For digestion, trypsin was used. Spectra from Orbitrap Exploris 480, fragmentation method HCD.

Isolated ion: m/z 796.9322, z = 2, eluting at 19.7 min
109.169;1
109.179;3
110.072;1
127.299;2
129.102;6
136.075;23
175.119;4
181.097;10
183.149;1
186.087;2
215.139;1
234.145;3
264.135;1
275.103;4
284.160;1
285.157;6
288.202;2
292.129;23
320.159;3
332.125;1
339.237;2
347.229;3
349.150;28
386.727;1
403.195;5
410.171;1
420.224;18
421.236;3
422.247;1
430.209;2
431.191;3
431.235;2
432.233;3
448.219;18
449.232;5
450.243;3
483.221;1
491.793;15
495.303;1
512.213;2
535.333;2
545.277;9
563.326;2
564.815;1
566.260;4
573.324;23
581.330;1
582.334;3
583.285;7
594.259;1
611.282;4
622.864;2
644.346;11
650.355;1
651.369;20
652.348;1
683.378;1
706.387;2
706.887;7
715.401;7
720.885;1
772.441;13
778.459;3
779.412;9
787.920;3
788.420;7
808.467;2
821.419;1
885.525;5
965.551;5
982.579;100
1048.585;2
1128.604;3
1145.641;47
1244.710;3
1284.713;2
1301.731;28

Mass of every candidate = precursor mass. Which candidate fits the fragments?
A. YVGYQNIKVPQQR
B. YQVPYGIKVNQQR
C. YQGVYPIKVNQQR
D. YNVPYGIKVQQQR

Option C.

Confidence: confident
Labelled peaks:
| m/z | ion |
|---|---|
| 136.075 | imm(Y) |
| 175.119 | y1 |
| 186.087 | internal-QG |
| 264.135 | a2 |
| 275.103 | b2-NH3 |
| 285.157 | internal-QGV |
| 292.129 | b2 |
| 320.159 | internal-GVY |
| 332.125 | b3-NH3 |
| 339.237 | internal-PIK |
| 349.150 | b3 |
| 386.727 | y6++ |
| 420.224 | a4 |
| 430.209 | b4-H2O |
| 431.191 | b4-NH3 |
| 431.235 | y3 |
| 448.219 | b4 |
| 491.793 | y8++ |
| 545.277 | y4 |
| 564.815 | y9-NH3++ |
| 573.324 | y9++ |
| 583.285 | a5 |
| 594.259 | b5-NH3 |
| 611.282 | b5 |
| 622.864 | y10++ |
| 644.346 | y5 |
| 651.369 | y11++ |
| 706.887 | y12-NH3++ |
| 715.401 | y12++ |
| 772.441 | y6 |
| 787.920 | p-H2O++ |
| 788.420 | p-NH3++ |
| 821.419 | b7 |
| 885.525 | y7 |
| 965.551 | y8-NH3 |
| 982.579 | y8 |
| 1048.585 | b9 |
| 1145.641 | y9 |
| 1244.710 | y10 |
| 1284.713 | y11-NH3 |
| 1301.731 | y11 |